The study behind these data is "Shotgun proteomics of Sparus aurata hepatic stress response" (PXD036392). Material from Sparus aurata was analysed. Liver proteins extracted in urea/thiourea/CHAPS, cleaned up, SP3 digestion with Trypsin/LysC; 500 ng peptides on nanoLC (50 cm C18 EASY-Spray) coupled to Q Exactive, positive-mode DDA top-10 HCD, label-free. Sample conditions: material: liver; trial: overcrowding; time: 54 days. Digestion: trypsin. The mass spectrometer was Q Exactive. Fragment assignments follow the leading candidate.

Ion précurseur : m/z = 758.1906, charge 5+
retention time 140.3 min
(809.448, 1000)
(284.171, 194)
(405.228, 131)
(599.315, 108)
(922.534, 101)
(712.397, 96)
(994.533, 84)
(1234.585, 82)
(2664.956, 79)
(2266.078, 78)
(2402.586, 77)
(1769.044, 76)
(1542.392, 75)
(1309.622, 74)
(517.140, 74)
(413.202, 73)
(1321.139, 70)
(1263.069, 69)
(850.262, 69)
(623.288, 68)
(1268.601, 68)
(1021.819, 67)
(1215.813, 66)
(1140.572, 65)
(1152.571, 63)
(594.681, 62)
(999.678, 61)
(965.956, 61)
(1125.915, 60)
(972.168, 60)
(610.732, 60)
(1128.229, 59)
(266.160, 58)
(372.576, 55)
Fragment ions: 266.160 (y2-H2O), 284.171 (y2), 405.228 (y7(2+)), 413.202 (int. PLDS), 599.315 (y5), 712.397 (y6), 809.448 (y7), 922.534 (y8), 972.168 (y26(3+)), 994.533 (y18-NH3(2+))
Match: TATEEEVLHSITEVNENSSFHGLIVQLPLDSIHK - tentative, 60%; something else - tentative, 40%
Neutral mass: 3785.917 Da